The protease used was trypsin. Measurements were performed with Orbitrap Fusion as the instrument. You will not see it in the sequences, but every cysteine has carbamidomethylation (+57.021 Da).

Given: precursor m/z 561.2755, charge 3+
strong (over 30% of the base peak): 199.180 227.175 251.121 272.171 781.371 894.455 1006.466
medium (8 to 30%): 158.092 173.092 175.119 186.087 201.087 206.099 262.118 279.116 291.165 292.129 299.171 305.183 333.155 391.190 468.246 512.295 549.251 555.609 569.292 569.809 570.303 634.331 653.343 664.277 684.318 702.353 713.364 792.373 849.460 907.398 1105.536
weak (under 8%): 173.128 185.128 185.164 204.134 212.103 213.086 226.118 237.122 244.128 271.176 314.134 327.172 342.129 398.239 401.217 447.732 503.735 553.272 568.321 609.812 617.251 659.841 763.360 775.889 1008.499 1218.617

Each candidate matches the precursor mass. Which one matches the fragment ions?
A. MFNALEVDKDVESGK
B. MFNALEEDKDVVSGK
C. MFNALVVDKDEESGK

Option C: MFNALVVDKDEESGK.

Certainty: near certain
Peak labels:
204.134 y2
251.121 a2
279.116 b2
291.165 y3
299.171 int(NAL)
333.155 int(FNA)
398.239 int(NALV)
503.735 y9²⁺
549.251 y5
553.272 y10²⁺
609.812 y11²⁺
664.277 y6
702.353 y13²⁺
775.889 y14²⁺
792.373 y7
907.398 y8
1006.466 y9
1105.536 y10
1218.617 y11